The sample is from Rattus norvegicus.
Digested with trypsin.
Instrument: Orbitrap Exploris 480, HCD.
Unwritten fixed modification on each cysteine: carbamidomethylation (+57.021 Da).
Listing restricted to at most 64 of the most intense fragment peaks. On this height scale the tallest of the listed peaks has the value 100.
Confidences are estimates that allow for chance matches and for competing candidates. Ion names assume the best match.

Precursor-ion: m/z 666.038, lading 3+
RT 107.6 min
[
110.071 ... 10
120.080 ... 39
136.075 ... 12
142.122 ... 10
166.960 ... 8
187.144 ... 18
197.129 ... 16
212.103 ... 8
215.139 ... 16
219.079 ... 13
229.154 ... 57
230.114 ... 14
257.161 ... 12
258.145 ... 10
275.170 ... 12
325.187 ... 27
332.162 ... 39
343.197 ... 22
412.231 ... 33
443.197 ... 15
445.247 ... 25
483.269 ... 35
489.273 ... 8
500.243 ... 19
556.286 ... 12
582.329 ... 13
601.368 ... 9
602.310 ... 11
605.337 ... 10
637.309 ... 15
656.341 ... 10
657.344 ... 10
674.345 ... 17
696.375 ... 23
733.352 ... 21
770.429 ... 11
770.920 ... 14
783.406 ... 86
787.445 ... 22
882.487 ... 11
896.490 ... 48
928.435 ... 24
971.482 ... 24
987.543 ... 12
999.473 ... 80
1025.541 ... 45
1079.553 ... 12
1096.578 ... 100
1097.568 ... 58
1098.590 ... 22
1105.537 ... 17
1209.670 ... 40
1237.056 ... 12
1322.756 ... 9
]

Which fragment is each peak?
110.071: immonium H
187.144: a2
197.129: b2-H2O
212.103: internal-TQ-H2O
215.139: b2
219.079: internal-AM[+15.9949]
230.114: internal-TQ
257.161: y2-H2O
258.145: y2-NH3
275.170: y2
325.187: b3-H2O
332.162: internal-LAM[+15.9949]
343.197: b3
412.231: y3
445.247: internal-LAM[+15.9949]L
483.269: y4
582.329: y5
605.337: y11(2+)
656.341: b6-H2O
674.345: b6
696.375: y6
770.920: y14(2+)
783.406: y7
787.445: b7
882.487: y16-H2O(2+)
896.490: y8
1025.541: y9
1079.553: y10-NH3
1096.578: y10
1209.670: y11
1322.756: y12

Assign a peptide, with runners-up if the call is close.
LTQLAM[+15.9949]LLAEISNVAHQK (prob. 0.99)